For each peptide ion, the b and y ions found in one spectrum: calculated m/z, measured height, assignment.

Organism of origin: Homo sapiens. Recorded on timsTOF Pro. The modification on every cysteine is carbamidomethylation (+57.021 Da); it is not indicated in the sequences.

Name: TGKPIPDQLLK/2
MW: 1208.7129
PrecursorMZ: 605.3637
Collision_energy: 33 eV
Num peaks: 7
497.31 67 b5
501.34 67 y4
709.39 56 b7
713.42 46 y6
826.50 56 y7
837.45 27 b8
923.56 100 y8

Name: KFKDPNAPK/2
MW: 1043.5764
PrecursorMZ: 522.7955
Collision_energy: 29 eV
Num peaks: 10
315.20 100 y3
404.27 61 b3
519.29 56 b4
526.30 64 y5
616.35 34 b5
730.39 81 b6
769.42 55 y7
801.43 59 b7
898.48 36 b8
916.49 40 y8

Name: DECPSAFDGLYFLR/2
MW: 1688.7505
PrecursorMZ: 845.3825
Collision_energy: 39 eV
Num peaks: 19
245.08 26 b2
288.20 35 y2
405.11 60 b3
435.27 35 y3
589.19 33 b5
598.33 100 y4
660.23 20 b6
711.42 43 y5
768.44 75 y6
807.30 31 b7
883.47 53 y7
922.32 6 b8
1030.54 35 y8
1092.43 19 b10
1101.57 17 y9
1188.60 28 y10
1285.66 43 y11
1402.56 15 b12
1445.69 45 y12

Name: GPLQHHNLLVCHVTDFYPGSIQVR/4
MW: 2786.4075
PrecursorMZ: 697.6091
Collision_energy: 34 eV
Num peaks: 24
378.72 35 y7(2+)
396.22 33 b4
402.25 20 y3
460.25 47 y8(2+)
515.33 9 y4
602.36 44 y5
635.33 24 b11(2+)
659.38 58 y6
670.34 20 b6
691.36 48 y12(2+)
703.86 24 b12(2+)
753.39 62 b13(2+)
756.44 95 y7
784.38 12 b7
861.43 100 b15(2+)
897.47 9 b8
919.50 17 y8
934.96 49 b16(2+)
1010.55 40 b9
1016.50 25 b17(2+)
1109.62 24 b10
1181.59 10 y10
1269.65 12 b11
1282.64 22 y11

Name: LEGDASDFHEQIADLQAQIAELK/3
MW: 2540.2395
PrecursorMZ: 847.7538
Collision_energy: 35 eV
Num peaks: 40
300.16 55 b3
389.24 63 y3
415.18 65 b4
460.28 100 y4
486.22 65 b5
573.36 21 y5
600.34 30 y11(2+)
615.26 69 b11(2+)
656.88 48 y12(2+)
671.80 27 b12(2+)
688.28 21 b7
701.42 73 y6
707.32 43 b13(2+)
764.83 61 b14(2+)
772.46 72 y7
785.43 55 y14(2+)
821.37 64 b15(2+)
835.35 41 b8
853.96 56 y15(2+)
885.40 53 b16(2+)
900.51 57 y8
927.49 56 y16(2+)
972.41 65 b9
984.95 40 b18(2+)
985.00 53 y17(2+)
1013.60 26 y9
1028.52 73 y18(2+)
1041.49 24 b19(2+)
1064.04 43 y19(2+)
1077.01 41 b20(2+)
1101.45 28 b10
1121.55 62 y20(2+)
1128.63 11 y10
1150.06 73 y21(2+)
1199.66 87 y11
1214.58 33 y22(2+)
1229.51 22 b11
1342.59 37 b12
1413.63 9 b13
1528.66 21 b14

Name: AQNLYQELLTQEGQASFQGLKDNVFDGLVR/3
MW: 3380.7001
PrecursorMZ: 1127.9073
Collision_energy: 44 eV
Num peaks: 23
314.15 70 b3
427.23 57 b4
444.29 61 y4
590.29 71 b5
666.87 59 y12(2+)
706.39 46 y6
718.35 60 b6
730.90 63 y13(2+)
804.43 88 y14(2+)
847.39 81 b7
847.95 100 y15(2+)
883.47 79 y16(2+)
919.50 61 y8
960.48 8 b8
1040.53 43 y19(2+)
1073.56 74 b9
1155.08 39 y21(2+)
1174.60 72 b21(2+)
1211.62 68 y22(2+)
1268.16 31 y23(2+)
1332.73 62 y12
1396.71 83 y25(2+)
1478.25 45 y26(2+)

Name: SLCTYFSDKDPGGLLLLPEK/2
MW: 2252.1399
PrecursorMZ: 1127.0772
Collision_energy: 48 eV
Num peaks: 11
361.15 78 b3
373.21 41 y3
462.20 89 b4
486.29 100 y4
599.38 71 y5
939.59 9 y9
1036.64 81 y10
1151.67 28 y11
1217.51 31 b10
1628.89 51 y15
1654.78 28 b15

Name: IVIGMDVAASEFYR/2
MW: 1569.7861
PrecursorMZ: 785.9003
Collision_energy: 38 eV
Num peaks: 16
326.24 48 b3
383.27 100 b4
485.25 28 y3
514.31 48 b5
614.29 55 y4
629.33 41 b6
701.33 87 y5
728.40 82 b7
772.36 49 y6
799.44 51 b8
843.40 70 y7
942.47 34 y8
1057.49 50 y9
1188.54 35 y10
1245.56 39 y11
1358.64 47 y12

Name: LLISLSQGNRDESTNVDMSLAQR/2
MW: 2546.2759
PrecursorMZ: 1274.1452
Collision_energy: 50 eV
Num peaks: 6
374.21 36 y3
705.37 78 y6
919.47 78 y8
1033.51 100 y9
1197.66 75 b11
1350.63 51 y12

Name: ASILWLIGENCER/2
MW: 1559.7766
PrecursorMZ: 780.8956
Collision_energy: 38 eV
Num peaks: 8
385.24 33 b4
684.41 70 b6
764.30 100 y6
877.38 78 y7
983.56 32 b9
990.47 13 y8
1176.55 29 y9
1289.63 35 y10

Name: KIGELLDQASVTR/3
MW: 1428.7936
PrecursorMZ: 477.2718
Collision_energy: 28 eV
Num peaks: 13
276.17 43 y2
375.24 55 y3
428.25 38 b4
462.27 87 y4
533.30 50 y5
541.33 100 b5
566.30 74 y10(2+)
628.35 55 b12(2+)
654.42 48 b6
661.36 60 y6
769.45 43 b7
776.39 40 y7
897.50 75 b8

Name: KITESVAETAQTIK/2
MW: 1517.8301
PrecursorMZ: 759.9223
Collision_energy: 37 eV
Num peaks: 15
242.19 100 b2
361.24 41 y3
472.28 74 b4
560.34 46 y5
658.38 29 b6
661.39 79 y6
729.41 40 b7
790.43 53 y7
858.46 86 b8
861.47 71 y8
960.54 46 y9
1030.54 52 b10
1047.57 72 y10
1158.60 91 b11
1277.66 49 y12

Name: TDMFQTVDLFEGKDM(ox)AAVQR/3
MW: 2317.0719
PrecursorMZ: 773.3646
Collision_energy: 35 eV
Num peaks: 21
303.18 55 y2
348.12 52 b3
495.19 75 b4
496.25 72 y9(2+)
623.25 52 b5
634.31 40 y11(2+)
690.85 75 y12(2+)
691.36 47 y6
748.36 62 y13(2+)
797.90 22 y14(2+)
806.38 48 y7
848.42 100 y15(2+)
912.45 73 y16(2+)
934.48 37 y8
938.39 36 b8
985.99 44 y17(2+)
991.50 39 y9
1051.48 58 b9
1051.51 27 y18(2+)
1380.69 55 y12
1594.79 34 y14